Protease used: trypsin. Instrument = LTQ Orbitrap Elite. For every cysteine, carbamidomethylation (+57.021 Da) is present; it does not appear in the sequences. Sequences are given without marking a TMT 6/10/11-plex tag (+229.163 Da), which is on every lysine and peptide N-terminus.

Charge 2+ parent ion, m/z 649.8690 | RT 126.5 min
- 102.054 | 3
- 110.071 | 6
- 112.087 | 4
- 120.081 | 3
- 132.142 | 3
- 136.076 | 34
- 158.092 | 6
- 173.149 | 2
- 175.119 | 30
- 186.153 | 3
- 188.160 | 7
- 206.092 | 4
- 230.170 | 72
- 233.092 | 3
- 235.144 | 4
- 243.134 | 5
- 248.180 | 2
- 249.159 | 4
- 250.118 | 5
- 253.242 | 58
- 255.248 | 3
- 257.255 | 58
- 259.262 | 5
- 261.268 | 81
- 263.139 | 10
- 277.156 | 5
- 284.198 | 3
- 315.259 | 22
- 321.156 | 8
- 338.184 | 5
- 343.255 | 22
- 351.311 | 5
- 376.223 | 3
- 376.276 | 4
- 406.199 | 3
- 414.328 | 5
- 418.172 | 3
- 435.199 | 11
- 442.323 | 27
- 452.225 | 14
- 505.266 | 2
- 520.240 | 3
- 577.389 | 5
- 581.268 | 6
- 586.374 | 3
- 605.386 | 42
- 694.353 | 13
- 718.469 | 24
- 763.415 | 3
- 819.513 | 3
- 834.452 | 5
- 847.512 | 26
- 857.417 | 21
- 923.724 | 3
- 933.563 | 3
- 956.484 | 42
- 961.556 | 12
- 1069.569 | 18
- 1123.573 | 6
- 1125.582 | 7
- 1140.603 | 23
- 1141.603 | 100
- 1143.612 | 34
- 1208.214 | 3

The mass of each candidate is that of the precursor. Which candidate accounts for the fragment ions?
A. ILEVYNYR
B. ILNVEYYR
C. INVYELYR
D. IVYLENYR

Answer: D
Matched b and y ions per candidate: 7 for A, 5 for B, 5 for C and 13 for D.

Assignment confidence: very high
Peak annotations: 102.05 is E immonium, 112.09 is R-NH3 immonium, 136.08 is Y immonium, 158.09 is y(1)-NH3, 175.12 is y(1), 230.17 is cleaved tag, 315.26 is a(1), 321.16 is y(2)-NH3, 338.18 is y(2), 343.26 is b(1), 376.22 is internal VYL, 406.20 is internal YLE, 414.33 is a(2), 435.20 is y(3)-NH3, 442.32 is b(2), 452.23 is y(3), 505.27 is internal VYLE, 520.24 is internal YLEN, 577.39 is a(3), 581.27 is y(4), 605.39 is b(3), 694.35 is y(5), 718.47 is b(4), 819.51 is a(5), 847.51 is b(5), 857.42 is y(6), 933.56 is a(6), 956.48 is y(7), 961.56 is b(6)